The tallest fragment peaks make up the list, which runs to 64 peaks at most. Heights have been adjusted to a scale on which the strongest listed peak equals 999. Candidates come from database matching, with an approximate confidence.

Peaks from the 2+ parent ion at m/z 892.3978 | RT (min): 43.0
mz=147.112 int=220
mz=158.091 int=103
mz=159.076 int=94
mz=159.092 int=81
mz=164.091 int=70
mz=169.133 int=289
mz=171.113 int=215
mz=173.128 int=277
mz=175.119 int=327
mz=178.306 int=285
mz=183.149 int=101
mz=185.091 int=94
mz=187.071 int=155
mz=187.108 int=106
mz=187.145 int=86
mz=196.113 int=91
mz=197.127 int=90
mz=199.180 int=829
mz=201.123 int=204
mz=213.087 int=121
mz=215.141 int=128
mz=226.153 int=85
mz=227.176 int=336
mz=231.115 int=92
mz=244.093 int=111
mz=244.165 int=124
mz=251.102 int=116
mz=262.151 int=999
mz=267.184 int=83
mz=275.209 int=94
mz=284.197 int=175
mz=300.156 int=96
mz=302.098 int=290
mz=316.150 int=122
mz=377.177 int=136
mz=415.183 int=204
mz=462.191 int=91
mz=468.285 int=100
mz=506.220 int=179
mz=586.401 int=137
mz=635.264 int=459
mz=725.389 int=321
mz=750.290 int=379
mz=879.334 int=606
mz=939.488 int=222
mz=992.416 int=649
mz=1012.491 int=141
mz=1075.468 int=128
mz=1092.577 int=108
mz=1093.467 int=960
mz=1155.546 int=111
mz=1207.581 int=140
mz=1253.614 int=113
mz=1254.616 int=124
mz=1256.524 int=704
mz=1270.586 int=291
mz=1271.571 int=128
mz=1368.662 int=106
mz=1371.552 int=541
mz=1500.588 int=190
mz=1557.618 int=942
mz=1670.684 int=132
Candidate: ILGEN[Deamidated]YTIEDEEDSR 0.99
Mods: deamidation on N5; Elemental formula: C74H114N18O33; Monoisotopic mass: 1782.7796 Da; Precursor mass error: +0.8 ppm; Share of listed intensity explained: 66%; Bonds covered: 13 of 14; Neutral mass: 1782.781 Da; Order not fixed by the main ion series: none
Explained peaks:
- 175.119: y1
- 262.151: y2
- 377.177: y3
- 506.220: y4
- 635.264: y5
- 750.290: y6
- 879.334: y7
- 992.416: y8
- 1093.467: y9
- 1256.524: y10
- 1371.552: y11
- 1500.588: y12
- 1557.618: y13
- 227.176: b2
- 284.197: b3
- 158.091: y1-17
- 199.180: a2
- 159.076: GE-28 internal
- 171.113: LG internal
- 187.071: GE internal
- 187.145: TI-28 internal
- 197.127: TI-18 internal
- 215.141: TI internal
- 300.156: LGE internal
- 302.098: GEN[Deamidated] internal
- 415.183: LGEN[Deamidated] internal

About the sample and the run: Enzyme used for proteolysis: trypsin. MS used: Orbitrap Fusion Lumos.